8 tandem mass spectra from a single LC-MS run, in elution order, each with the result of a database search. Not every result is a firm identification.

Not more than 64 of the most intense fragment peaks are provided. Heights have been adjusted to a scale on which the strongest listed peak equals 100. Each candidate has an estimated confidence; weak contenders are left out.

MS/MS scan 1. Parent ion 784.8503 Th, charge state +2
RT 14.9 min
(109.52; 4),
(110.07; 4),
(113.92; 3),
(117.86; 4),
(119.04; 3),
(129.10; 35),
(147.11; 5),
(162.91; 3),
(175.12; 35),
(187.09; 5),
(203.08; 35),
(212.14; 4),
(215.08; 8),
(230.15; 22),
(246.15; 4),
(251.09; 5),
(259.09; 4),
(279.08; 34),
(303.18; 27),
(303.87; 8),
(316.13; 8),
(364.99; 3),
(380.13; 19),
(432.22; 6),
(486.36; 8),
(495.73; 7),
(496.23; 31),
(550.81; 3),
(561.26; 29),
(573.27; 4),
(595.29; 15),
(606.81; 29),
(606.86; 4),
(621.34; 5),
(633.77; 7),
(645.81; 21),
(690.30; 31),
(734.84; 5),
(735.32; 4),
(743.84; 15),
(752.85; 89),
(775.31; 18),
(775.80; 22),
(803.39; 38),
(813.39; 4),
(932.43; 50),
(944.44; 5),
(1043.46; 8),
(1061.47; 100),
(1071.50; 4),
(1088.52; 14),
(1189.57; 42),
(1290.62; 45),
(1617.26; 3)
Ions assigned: y1 at 175.12, y2 at 303.18, y3 at 432.22, y4 at 561.26, y5 at 690.30, y6 at 803.39, y7 at 932.43, y8 at 1061.47, y9 at 1189.57, y9²⁺ at 595.29, y10 at 1290.62, y10²⁺ at 645.81, b2 at 279.08, b3 at 380.13, b10²⁺ at 633.77, y8-H2O at 1043.46, b2-CH4SO at 215.08, b3-CH4SO at 316.13, b5-CH4SO at 573.27, b8-CH4SO at 944.44, a2 at 251.09, precursor-CH4SO²⁺ at 752.85, int(TK-H2O) at 212.14, int(TK) at 230.15, int(EE) at 259.09
Peptide candidates:
* M[Oxidation]MTKEELEEEQR (0.70)
* MM[Oxidation]TKEELEEEQR (0.30)
The fragments leave the site open.

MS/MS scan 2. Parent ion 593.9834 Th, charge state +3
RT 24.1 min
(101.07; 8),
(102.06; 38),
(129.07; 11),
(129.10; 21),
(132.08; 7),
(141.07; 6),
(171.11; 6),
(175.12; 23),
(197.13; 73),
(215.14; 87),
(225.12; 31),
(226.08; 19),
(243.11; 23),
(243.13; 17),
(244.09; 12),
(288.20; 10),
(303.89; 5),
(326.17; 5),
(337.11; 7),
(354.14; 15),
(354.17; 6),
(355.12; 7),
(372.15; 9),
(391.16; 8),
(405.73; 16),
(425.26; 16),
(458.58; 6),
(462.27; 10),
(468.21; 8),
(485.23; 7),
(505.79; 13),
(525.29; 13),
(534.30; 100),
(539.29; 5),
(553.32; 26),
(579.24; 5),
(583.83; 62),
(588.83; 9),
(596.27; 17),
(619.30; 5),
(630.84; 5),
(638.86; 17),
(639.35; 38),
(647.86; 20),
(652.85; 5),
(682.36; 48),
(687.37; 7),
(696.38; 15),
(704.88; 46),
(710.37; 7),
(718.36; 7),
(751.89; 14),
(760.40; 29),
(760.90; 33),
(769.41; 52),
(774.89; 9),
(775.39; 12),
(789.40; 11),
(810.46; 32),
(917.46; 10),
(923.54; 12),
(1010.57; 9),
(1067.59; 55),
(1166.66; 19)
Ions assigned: y1 at 175.12, y2 at 288.20, y3 at 425.26, y4 at 553.32, y5 at 682.36, y6 at 810.46, y6²⁺ at 405.73, y7 at 923.54, y7²⁺ at 462.27, y8 at 1010.57, y8²⁺ at 505.79, y9 at 1067.59, y9²⁺ at 534.30, y10 at 1166.66, y10²⁺ at 583.83, y11²⁺ at 647.86, y12²⁺ at 704.88, y13²⁺ at 769.41, b2 at 243.13, y9-H2O²⁺ at 525.29, y11-H2O²⁺ at 638.86, y11-NH3²⁺ at 639.35, y12-NH3²⁺ at 696.38, y13-H2O²⁺ at 760.40, y13-NH3²⁺ at 760.90, b2-H2O at 225.12, b3-H2O at 354.17, b4-H2O at 468.21, b5-H2O at 596.27, a1 at 102.06, a2 at 215.14, int(EN-H2O) at 226.08, int(NQ) at 243.11, int(EN) at 244.09, int(ENQ-H2O) at 354.14, int(ENQ) at 372.15, int(LENQ) at 485.23, imm(Q) at 101.07
Peptide candidates:
* ELENQVGSLKEQHLR (0.99)
Probable co-eluting peptide: VAVQAVQAMNR (2+, m/z 593.82): b2 at 171.11, y5 at 619.30, y6 at 718.36, y7 at 789.40, y8 at 917.46

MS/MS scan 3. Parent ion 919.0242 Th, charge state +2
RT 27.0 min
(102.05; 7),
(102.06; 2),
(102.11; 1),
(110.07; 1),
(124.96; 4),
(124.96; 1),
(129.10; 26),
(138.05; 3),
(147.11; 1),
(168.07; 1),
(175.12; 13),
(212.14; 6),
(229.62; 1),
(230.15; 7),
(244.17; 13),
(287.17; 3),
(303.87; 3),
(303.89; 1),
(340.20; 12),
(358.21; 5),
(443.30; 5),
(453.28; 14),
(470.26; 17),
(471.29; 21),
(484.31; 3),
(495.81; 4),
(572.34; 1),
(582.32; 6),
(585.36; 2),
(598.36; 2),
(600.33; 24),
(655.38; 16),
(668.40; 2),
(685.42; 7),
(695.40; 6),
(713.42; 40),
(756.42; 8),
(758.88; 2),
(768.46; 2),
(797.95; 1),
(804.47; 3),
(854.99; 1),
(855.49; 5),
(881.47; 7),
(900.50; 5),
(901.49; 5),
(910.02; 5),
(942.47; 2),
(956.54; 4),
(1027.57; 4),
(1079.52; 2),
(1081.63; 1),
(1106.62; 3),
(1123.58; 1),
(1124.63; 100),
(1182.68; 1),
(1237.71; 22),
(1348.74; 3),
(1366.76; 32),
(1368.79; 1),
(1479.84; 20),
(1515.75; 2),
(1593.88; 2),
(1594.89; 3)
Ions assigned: y1 at 147.11, y2 at 244.17, y4 at 470.26, y5 at 598.36, y6 at 655.38, y7 at 756.42, y8 at 855.49, y9 at 956.54, y10 at 1027.57, y11 at 1124.63, y12 at 1237.71, y13 at 1366.76, y14 at 1479.84, y15²⁺ at 804.47, y16²⁺ at 854.99, b4 at 358.21, b5 at 471.29, b6 at 600.33, b7 at 713.42, b11 at 1081.63, b12 at 1182.68, b16 at 1593.88, y1-H2O at 129.10, y11-H2O at 1106.62, y13-H2O at 1348.74, b4-H2O at 340.20, b5-H2O at 453.28, b6-H2O at 582.32, b7-H2O at 695.40, a5 at 443.30, a7 at 685.42, precursor-H2O²⁺ at 910.02, int(TK-H2O) at 212.14, int(TK) at 230.15, int(GTK) at 287.17, int(KIEL) at 484.31, imm(E) at 102.05, b16 isotope at 1594.89
Peptide candidates:
* AGTKIELPATVTGKPEPK (0.99)

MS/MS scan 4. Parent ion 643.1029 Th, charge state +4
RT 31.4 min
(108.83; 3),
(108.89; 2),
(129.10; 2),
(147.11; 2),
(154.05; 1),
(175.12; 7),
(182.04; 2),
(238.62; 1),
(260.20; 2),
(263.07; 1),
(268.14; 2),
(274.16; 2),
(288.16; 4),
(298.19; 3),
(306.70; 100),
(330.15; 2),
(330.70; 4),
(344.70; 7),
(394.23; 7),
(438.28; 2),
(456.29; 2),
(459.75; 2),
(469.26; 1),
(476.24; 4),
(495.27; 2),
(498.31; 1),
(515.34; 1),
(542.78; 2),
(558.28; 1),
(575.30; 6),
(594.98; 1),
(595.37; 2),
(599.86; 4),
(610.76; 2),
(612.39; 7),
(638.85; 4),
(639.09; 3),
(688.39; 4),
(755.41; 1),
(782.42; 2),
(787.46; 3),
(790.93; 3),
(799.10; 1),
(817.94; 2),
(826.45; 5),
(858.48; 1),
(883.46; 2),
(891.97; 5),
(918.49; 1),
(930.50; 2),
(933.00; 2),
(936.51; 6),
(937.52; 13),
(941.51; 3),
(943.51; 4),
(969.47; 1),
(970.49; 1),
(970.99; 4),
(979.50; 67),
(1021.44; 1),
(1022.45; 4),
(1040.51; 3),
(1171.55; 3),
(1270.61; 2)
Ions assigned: y1 at 175.12, y4 at 515.34, y5 at 612.39, y5²⁺ at 306.70, y13²⁺ at 755.41, y14²⁺ at 790.93, y15²⁺ at 826.45, y16²⁺ at 891.97, y16³⁺ at 594.98, y17²⁺ at 941.51, b2 at 268.14, b4 at 476.24, b4²⁺ at 238.62, b5 at 575.30, b5²⁺ at 288.16, b6 at 688.39, b6²⁺ at 344.70, b7 at 787.46, b7²⁺ at 394.23, b8 at 918.49, b8²⁺ at 459.75, b9²⁺ at 495.27, b18²⁺ at 979.50, b22³⁺ at 799.10, y4-NH3 at 498.31, y5-NH3 at 595.37, y5-NH3²⁺ at 298.19, y14-NH3²⁺ at 782.42, y15-NH3²⁺ at 817.94, y16-NH3²⁺ at 883.46, y17-NH3²⁺ at 933.00, b5-NH3 at 558.28, b18-H2O²⁺ at 970.49, b18-NH3²⁺ at 970.99, precursor-NH3⁴⁺ at 638.85, int(PALR) at 438.28, precursor-NH3⁴⁺ isotope at 639.09
Peptide candidates:
* [Gln->pyro-Glu]-QRAHVIVMAATNRPNSIDPALRR (0.99)

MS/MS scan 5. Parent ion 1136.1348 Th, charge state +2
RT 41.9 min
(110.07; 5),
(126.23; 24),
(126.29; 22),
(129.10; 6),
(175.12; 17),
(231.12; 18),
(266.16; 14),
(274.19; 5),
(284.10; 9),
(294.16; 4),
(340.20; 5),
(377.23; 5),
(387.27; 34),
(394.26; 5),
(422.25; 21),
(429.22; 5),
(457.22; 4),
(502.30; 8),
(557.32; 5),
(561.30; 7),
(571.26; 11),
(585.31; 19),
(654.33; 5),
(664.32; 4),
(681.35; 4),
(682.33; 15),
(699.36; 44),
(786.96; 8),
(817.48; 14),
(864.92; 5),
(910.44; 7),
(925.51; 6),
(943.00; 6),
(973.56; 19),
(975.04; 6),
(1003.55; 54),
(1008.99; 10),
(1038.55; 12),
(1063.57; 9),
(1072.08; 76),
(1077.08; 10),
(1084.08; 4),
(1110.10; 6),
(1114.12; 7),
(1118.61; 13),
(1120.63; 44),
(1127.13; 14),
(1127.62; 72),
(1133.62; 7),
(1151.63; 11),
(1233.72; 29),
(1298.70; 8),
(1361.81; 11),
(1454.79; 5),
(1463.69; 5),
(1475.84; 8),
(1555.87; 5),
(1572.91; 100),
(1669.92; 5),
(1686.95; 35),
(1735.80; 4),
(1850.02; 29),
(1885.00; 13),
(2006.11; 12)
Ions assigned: y1 at 175.12, y2 at 274.19, y3 at 387.27, y4 at 502.30, y7 at 817.48, y9 at 973.56, y10 at 1120.63, y11 at 1233.72, y12 at 1361.81, y14 at 1572.91, y14²⁺ at 786.96, y15 at 1686.95, y16 at 1850.02, y16²⁺ at 925.51, y17²⁺ at 975.04, y18 at 2006.11, y18²⁺ at 1003.55, y19²⁺ at 1072.08, b2 at 266.16, b4 at 422.25, b5 at 585.31, b6 at 699.36, b9 at 1038.55, b10 at 1151.63, b11 at 1298.70, b13 at 1454.79, b17 at 1885.00, b17²⁺ at 943.00, y14-NH3 at 1555.87, y15-NH3 at 1669.92, y19-NH3²⁺ at 1063.57, b6-H2O at 681.35, b6-NH3 at 682.33, b10-H2O at 1133.62, a4 at 394.26, a5 at 557.32, precursor-H2O²⁺ at 1127.13, precursor-NH3²⁺ at 1127.62, int(HGV) at 294.16, int(PNK) at 340.20, int(HGVY) at 457.22, imm(H) at 110.07
Peptide candidates:
* KHGVYNPNKIFGVTTLDIVR (0.99)

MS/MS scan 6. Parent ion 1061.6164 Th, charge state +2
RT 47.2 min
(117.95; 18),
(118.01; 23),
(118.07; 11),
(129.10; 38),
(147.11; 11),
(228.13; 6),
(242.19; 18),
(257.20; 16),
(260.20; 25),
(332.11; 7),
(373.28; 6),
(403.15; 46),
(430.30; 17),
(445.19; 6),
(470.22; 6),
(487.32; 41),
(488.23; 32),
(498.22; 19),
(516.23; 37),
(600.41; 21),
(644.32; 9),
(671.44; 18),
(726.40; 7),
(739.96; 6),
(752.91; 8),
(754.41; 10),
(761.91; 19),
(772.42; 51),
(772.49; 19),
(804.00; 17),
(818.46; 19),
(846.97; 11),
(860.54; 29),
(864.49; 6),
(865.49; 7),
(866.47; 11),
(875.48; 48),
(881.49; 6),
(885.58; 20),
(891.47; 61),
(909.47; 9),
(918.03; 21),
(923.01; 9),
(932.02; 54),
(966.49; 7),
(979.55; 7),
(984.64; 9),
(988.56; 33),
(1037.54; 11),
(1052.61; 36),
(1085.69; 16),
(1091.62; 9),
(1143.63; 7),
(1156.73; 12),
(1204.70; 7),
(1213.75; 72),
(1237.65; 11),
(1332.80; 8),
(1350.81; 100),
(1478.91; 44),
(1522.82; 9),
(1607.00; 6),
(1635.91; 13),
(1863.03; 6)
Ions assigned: y1 at 147.11, y2 at 260.20, y3 at 373.28, y4 at 430.30, y5 at 487.32, y6 at 600.41, y7 at 671.44, y8 at 772.49, y9 at 885.58, y10 at 984.64, y11 at 1085.69, y12 at 1156.73, y13 at 1213.75, y14 at 1350.81, y15 at 1478.91, y15²⁺ at 739.96, y16 at 1607.00, y16²⁺ at 804.00, y17²⁺ at 860.54, b4 at 403.15, b5 at 516.23, b6 at 644.32, b7 at 772.42, b9 at 966.49, b10 at 1037.54, b12 at 1237.65, b14²⁺ at 726.40, b15 at 1522.82, b15²⁺ at 761.91, b16 at 1635.91, b16²⁺ at 818.46, b17²⁺ at 846.97, b18²⁺ at 875.48, b19 at 1863.03, b19²⁺ at 932.02, b20²⁺ at 988.56, y1-H2O at 129.10, y2-H2O at 242.19, y14-H2O at 1332.80, b5-H2O at 498.22, b7-H2O at 754.41, b8-H2O at 891.47, b15-H2O²⁺ at 752.91, b18-H2O²⁺ at 866.47, b19-H2O²⁺ at 923.01, b20-H2O²⁺ at 979.55, a5 at 488.23, precursor-H2O²⁺ at 1052.61, int(LGG) at 228.13, int(KK) at 257.20, int(SED) at 332.11, int(SEDL) at 445.19
Peptide candidates:
* ASEDLKKHGATVLTALGGILK (0.99)

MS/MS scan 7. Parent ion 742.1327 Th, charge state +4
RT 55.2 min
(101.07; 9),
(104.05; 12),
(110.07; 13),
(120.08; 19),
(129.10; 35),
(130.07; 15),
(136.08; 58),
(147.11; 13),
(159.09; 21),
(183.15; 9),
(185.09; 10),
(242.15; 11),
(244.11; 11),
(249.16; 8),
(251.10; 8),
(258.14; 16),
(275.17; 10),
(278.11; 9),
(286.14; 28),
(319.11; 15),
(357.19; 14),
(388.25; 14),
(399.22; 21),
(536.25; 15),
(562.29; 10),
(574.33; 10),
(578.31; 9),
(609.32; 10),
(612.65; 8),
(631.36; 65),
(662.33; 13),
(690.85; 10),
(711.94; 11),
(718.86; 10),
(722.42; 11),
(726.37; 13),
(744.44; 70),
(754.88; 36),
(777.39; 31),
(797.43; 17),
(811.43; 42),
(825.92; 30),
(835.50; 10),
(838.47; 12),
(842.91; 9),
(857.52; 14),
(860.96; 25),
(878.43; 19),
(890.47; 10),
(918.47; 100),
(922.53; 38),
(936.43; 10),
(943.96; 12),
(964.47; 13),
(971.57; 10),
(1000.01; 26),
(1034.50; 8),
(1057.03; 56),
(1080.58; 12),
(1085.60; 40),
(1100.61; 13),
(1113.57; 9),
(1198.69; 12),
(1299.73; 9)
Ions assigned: y1 at 147.11, y6 at 578.31, y8 at 838.47, b14²⁺ at 777.39, b15²⁺ at 842.91, b16²⁺ at 878.43, b17²⁺ at 943.96, y1-H2O at 129.10, imm(Q) at 101.07, imm(M) at 104.05, imm(F) at 120.08
Peptide candidates:
* LRPDRVAMQDATAQMAMLQFISSGLSK (0.90)

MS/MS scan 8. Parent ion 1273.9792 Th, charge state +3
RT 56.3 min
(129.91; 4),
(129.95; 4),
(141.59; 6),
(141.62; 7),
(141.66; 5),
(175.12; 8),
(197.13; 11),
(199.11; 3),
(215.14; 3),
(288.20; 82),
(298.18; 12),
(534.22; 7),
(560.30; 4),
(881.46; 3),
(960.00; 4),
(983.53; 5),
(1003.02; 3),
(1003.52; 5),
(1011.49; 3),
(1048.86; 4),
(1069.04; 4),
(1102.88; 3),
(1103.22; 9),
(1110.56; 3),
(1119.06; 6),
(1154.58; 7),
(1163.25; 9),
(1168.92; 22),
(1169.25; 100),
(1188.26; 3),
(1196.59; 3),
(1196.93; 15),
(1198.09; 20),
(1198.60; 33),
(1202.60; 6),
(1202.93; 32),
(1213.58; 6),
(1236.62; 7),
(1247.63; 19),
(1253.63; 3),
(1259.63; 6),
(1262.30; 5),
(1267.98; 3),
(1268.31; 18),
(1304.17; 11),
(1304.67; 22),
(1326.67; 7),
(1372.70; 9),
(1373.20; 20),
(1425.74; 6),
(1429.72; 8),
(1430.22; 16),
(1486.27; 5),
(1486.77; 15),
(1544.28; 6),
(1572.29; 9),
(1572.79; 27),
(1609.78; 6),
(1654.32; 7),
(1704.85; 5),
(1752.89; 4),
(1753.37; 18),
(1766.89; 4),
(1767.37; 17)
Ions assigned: y1 at 175.12, y2 at 288.20, y9 at 983.53, y15²⁺ at 881.46, y18²⁺ at 1003.02, y20²⁺ at 1119.06, y21²⁺ at 1154.58, y22²⁺ at 1198.09, y23²⁺ at 1247.63, y24²⁺ at 1304.17, y25²⁺ at 1372.70, y26²⁺ at 1429.72, y27²⁺ at 1486.27, y29²⁺ at 1572.29, y32³⁺ at 1168.92, y33³⁺ at 1202.60, b2 at 215.14, b11 at 1213.58, b12 at 1326.67, b13 at 1425.74, y20-NH3²⁺ at 1110.56, b2-H2O at 197.13, b3-H2O at 298.18, precursor-H2O³⁺ at 1267.98, precursor-NH3³⁺ at 1268.31, int(PTYGD) at 534.22, y18²⁺ isotope at 1003.52, y22²⁺ isotope at 1198.60, y24²⁺ isotope at 1304.67, y25²⁺ isotope at 1373.20, y26²⁺ isotope at 1430.22, y27²⁺ isotope at 1486.77, y29²⁺ isotope at 1572.79
Peptide candidates:
* LTTPTYGDLNHLVSATMSGVTTC[Carbamidomethyl]LRFPGQLNADLR (0.90)

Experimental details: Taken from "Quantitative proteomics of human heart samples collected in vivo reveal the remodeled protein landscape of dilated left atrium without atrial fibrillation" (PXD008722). The sample derives from Homo sapiens. Sample details: material: right atrium biopsy; clinical group: mitral valve regurgitation; fraction: 6. Proteins were digested with trypsin. Fragmentation was carried out by HCD, with Q Exactive as the instrument.